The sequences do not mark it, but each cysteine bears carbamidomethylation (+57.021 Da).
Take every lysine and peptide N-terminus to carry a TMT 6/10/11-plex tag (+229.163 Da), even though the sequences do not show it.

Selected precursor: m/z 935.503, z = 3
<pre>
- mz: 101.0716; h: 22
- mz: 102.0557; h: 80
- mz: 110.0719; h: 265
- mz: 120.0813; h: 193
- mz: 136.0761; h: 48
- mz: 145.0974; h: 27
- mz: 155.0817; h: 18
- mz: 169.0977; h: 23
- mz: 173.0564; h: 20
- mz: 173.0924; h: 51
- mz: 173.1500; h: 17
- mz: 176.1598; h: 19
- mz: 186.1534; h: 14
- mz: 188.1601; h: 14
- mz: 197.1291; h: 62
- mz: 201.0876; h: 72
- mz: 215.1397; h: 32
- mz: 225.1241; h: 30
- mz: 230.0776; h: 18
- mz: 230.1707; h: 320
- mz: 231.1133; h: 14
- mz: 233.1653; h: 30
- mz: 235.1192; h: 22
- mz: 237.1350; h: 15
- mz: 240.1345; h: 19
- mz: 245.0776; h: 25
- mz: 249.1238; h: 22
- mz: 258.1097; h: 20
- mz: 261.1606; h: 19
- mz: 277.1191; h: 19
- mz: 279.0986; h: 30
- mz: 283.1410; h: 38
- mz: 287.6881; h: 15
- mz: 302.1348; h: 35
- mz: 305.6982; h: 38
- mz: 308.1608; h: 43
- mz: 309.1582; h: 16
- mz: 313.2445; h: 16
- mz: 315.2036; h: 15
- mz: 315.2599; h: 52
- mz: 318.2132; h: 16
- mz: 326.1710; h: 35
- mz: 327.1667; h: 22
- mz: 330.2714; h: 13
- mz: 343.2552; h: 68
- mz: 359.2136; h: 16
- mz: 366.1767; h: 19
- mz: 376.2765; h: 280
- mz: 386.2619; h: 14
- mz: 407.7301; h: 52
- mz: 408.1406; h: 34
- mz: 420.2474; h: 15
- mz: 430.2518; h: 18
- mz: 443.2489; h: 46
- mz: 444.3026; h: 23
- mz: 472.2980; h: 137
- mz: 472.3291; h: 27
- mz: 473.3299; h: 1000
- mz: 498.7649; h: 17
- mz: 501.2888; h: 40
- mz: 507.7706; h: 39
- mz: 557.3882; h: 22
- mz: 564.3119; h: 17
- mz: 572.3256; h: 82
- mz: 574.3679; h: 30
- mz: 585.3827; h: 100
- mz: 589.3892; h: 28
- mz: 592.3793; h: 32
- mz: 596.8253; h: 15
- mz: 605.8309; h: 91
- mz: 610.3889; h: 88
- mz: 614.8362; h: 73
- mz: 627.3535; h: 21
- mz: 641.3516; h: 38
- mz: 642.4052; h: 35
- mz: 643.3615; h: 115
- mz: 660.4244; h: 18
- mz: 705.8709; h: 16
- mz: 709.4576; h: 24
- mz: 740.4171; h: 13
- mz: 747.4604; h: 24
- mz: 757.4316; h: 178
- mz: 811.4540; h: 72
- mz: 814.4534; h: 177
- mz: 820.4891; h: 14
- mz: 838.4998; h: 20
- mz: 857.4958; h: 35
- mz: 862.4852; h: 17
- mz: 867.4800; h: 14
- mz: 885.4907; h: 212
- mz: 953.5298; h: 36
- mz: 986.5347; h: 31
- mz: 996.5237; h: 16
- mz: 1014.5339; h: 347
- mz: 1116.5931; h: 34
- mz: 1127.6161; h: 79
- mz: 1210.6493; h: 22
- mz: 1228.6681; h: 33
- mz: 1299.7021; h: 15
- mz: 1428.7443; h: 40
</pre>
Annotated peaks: 102.06 is imm. E, 110.07 is imm. H, 120.08 is imm. F, 136.08 is imm. Y, 145.10 is TA-CO internal, 155.08 is TA-H2O internal, 173.06 is GD internal, 173.09 is TA internal, 197.13 is LT-H2O internal, 201.09 is AE internal, 215.14 is LT internal, 230.08 is GDG internal, 230.17 is cleaved tag, 233.17 is FL-CO internal, 235.12 is HP internal, 237.14 is VH internal, 245.08 is DE internal, 249.12 is EF-CO internal, 258.11 is GAE internal, 261.16 is FL internal, 277.12 is EF internal, 279.10 is YD internal, 302.13 is TAE internal, 305.70 is y3++, 315.26 is a1, 343.26 is b1, 366.18 is EVH internal, 376.28 is y1, 408.14 is YDE internal, 444.30 is a2, 472.30 is b2, 473.33 is y2, 557.39 is a3, 585.38 is b3, 592.38 is y3-H2O, 610.39 is y3, 642.41 is b4, 709.46 is y4, 757.43 is b5, 814.45 is b6, 820.49 is y5-H2O, 838.50 is y5, 857.50 is a7, 867.48 is b7-H2O, 885.49 is b7, 953.53 is y6, 986.53 is a8, 996.52 is b8-H2O, 1014.53 is b8, 1116.59 is y7, 1127.62 is b9, 1210.65 is b10-H2O, 1228.67 is b10, 1299.70 is b11, 1428.74 is b12
Proposed sequence: IEIGDGAELTAEFLYDEVHPK (very high)
Modified residues: only the fixed ones
Intensity explained: 78%
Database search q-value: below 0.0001

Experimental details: Taxon: Mus musculus. Sample details: material: skeletal muscle. Proteins were cut into peptides with trypsin. Instrument: Q Exactive HF.